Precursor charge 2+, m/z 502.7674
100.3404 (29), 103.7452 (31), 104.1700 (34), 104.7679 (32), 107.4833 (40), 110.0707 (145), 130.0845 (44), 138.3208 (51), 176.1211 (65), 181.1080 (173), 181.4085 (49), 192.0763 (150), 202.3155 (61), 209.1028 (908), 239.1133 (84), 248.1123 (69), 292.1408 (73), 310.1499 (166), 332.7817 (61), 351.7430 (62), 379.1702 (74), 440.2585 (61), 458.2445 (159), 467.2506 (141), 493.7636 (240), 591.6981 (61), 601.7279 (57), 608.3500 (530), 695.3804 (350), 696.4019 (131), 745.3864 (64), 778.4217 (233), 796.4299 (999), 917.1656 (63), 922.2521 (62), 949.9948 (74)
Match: AHTSPAPAPR, high, 90%
PTMs: none
Mass error: +0.3 ppm
Explained intensity: 77%
Cleavages seen: 5 of 9
Residues the ladder does not order: P5-A6, P7-R10
Annotation:
110.0707  imm. H
181.1080  a2
209.1028  b2
239.1133  HT internal
292.1408  b3-H2O
310.1499  b3
379.1702  b4-H2O
440.2585  y4
458.2445  y9-H2O²⁺
467.2506  y9²⁺
493.7636  p-H2O²⁺
608.3500  y6
695.3804  y7
778.4217  y8-H2O
796.4299  y8

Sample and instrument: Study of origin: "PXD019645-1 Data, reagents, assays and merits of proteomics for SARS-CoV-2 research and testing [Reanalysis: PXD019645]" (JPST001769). The peptides come from proteins digested with trypsin. The mass spectrometer was Orbitrap Fusion Lumos.